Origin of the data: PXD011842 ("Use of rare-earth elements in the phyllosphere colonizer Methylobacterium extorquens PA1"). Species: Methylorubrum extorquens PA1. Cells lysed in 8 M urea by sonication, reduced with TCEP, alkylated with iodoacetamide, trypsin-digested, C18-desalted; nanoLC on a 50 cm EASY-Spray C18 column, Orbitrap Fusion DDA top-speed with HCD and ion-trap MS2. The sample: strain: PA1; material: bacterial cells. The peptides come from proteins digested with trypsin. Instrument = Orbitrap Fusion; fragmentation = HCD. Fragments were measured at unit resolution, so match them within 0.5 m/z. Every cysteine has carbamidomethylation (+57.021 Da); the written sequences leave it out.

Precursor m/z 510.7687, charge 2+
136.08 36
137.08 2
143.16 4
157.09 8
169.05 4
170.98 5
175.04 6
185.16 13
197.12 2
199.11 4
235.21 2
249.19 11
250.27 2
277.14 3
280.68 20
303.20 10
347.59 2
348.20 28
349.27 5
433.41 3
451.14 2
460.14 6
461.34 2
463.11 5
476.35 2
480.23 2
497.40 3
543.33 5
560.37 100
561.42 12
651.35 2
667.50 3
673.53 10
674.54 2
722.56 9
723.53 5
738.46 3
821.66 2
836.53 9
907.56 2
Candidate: LAYIPGCAR
Confidence: 0.99
Molecular formula: C45H73N13O12S; Share of listed intensity explained: 73%; From protein: Coenzyme PQQ synthesis protein B (pqqB, A9W3R2); Organism: Methylorubrum extorquens; Neutral mass: 1019.523 Da
Matched peaks:
136.08 36 Imm-Y
137.08 2 unknown
143.16 4 unknown
157.09 8 a2 or y1-H2O
169.05 4 unknown
170.98 5 unknown
175.04 6 y1
185.16 13 b2
197.12 2 unknown
199.11 4 unknown
235.21 2 unknown
249.19 11 unknown
250.27 2 unknown
277.14 3 unknown
280.68 20 y5^2
303.20 10 unknown
347.59 2 unknown
348.20 28 b3
349.27 5 unknown
433.41 3 a4
451.14 2 unknown
460.14 6 unknown
461.34 2 b4
463.11 5 y4
476.35 2 unknown
480.23 2 unknown
497.40 3 unknown
543.33 5 y5-NH3
560.37 100 y5
561.42 12 y5 M+1
651.35 2 unknown
667.50 3 unknown
673.53 10 y6
674.54 2 y6 M+1
722.56 9 unknown
723.53 5 unknown
738.46 3 unknown
821.66 2 unknown
836.53 9 y7
907.56 2 y8